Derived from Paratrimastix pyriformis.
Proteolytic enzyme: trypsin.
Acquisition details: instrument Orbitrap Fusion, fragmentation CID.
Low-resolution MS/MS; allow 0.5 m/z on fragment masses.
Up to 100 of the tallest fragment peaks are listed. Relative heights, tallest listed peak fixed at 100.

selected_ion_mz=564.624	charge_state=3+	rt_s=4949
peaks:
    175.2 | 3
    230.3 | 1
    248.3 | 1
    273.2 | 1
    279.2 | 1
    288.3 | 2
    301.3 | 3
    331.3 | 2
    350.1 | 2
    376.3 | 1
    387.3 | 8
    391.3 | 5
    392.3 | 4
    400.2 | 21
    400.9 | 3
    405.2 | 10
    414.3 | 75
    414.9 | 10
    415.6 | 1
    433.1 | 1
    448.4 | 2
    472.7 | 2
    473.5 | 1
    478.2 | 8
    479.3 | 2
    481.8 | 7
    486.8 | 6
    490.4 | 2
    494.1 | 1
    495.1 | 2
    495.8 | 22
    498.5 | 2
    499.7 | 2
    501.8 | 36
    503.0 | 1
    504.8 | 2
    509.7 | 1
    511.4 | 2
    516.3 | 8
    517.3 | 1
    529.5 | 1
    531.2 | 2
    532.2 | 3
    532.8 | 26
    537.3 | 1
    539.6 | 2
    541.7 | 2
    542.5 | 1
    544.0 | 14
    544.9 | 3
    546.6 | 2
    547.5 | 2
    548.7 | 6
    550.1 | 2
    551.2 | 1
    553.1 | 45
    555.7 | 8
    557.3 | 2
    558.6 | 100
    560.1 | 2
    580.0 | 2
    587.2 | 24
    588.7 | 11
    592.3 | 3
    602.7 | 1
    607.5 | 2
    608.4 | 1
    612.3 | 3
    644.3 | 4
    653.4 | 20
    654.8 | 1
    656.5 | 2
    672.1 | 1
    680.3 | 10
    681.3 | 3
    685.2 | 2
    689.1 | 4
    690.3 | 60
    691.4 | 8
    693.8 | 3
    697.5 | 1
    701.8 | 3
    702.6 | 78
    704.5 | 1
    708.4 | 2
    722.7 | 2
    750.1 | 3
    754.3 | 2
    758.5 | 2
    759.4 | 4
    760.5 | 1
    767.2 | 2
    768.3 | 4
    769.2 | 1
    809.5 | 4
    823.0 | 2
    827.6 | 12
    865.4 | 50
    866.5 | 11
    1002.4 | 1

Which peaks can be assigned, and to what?
175.2	y(1)
387.3	y(3)
516.3	y(4)
587.2	y(5)
865.4	y(7)
501.8	y(8) 2+
478.2	b(2)
690.3	b(4)
827.6	b(5)
414.3	b(5) 2+
495.8	b(6) 2+
553.1	b(7) 2+
588.7	b(8) 2+
653.4	b(9) 2+
759.4	b(11) 2+
809.5	b(5)-H2O
702.6	y(6) or b(10) 2+
558.6	precursor-H2O 3+
479.3	b(2) 13C
517.3	y(4) 13C
691.4	b(4) 13C
866.5	y(7) 13C

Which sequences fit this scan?
[TMT6plex]-TFPDHYDAEVIR
Confidence: very strong

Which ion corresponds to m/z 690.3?
The peak at m/z 690.3 comes from b(4), that is, the first 4 residues (TFPD), charge 1+.

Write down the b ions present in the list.
b2, b4, b5, b6, b7, b8, b9 and b11.

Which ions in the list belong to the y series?
y1, y3, y4, y5, y7 and y8.

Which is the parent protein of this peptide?
CAMK protein kinase (PAPYR_6893, A0ABQ8UIU9), residues 1346 to 1357.